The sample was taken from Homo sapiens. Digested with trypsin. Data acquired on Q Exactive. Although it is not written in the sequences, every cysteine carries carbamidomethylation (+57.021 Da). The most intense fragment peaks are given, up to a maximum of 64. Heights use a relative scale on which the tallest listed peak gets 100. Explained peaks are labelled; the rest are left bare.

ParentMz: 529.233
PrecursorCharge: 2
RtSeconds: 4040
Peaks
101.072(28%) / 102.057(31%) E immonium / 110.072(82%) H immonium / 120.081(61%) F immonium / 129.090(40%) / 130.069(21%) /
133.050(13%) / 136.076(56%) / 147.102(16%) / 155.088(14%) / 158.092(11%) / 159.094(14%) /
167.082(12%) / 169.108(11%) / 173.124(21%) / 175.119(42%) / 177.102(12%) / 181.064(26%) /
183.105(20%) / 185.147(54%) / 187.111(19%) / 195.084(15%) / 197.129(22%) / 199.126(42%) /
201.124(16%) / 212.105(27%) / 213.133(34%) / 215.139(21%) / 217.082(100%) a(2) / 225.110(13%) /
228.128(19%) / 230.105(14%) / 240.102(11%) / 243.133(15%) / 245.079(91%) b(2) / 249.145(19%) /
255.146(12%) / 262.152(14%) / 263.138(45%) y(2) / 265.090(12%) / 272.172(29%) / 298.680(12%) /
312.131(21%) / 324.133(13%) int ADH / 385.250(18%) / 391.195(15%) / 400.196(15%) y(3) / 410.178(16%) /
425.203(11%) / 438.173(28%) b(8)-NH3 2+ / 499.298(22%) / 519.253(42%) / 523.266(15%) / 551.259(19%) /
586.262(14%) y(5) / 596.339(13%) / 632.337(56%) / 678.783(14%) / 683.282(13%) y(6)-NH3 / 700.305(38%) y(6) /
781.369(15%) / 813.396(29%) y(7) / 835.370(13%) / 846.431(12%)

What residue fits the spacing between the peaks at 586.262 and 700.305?
A gap of 114.043 fits asparagine (N), residue mass 114.043.

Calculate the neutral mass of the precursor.
1056.451 Da. Working: subtract the proton mass 1.00728 from the m/z, then multiply by 2.

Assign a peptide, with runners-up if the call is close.
DELNADHPF
Assignment confidence: almost certain, 98%
Competing matches: none found

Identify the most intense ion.
The peak at m/z 217.082 is assigned to a(2), which represents the first 2 residues (DE), charge 1+, minus CO.

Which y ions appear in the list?
y2, y3, y5, y6 and y7.